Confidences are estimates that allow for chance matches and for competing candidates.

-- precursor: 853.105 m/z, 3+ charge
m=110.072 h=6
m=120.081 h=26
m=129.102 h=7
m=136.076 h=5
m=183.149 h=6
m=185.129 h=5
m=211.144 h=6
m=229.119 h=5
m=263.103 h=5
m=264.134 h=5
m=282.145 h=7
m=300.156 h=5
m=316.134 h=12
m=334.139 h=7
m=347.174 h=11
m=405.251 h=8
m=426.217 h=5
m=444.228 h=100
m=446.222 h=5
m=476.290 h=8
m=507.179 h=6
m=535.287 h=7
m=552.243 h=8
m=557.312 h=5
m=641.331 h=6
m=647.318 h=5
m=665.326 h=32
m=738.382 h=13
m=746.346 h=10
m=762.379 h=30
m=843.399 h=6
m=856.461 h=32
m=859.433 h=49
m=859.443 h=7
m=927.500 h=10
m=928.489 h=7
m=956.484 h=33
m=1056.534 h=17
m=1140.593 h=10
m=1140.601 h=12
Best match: LDGHELPPPIAFDVEAPTTLPPCK
Match probability: 0.99
Not ruled out: n/a
Elemental formula: C117H181N27O35S
Intensity explained: 86%
Cleavages seen: 14 of 23
Organism: Homo sapiens
Precursor neutral mass: 2556.293 Da
Matched peaks: 110.072 = immonium H, 120.081 = immonium F, 129.102 = y1-H2O, 183.149 = int. LP-CO, 185.129 = int. IA, 211.144 = int. LP, 229.119 = b2, 263.103 = int. FD, 282.145 = int. VEA-H2O, 300.156 = int. VEA, 334.139 = int. AFD, 347.174 = y3, 405.251 = int. LPPP, 426.217 = y4-H2O, 444.228 = y4, 476.290 = int. PPPIA, 535.287 = b10^2+, 552.243 = b5, 557.312 = y5, 641.331 = y6-NH3, 647.318 = b6-H2O, 665.326 = b6, 762.379 = b7, 856.461 = y8, 859.433 = b8, 927.500 = y9, 928.489 = a9, 956.484 = b9, 1056.534 = y10, 1140.601 = b11

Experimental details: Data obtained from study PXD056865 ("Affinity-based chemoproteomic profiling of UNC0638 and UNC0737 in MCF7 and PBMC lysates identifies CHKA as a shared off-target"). The sample analysed here came from Homo sapiens. The sample: strain: MCF7; material: whole cell lysate; extract: affinity pull-down on immobilised UNC0965 (biotinylated UNC0638). The enzyme used for digestion was trypsin. The mass spectrometer used for acquisition was Q Exactive. These are deconvoluted peaks, so an ion of higher charge, the precursor included, can appear at its 1+ m/z.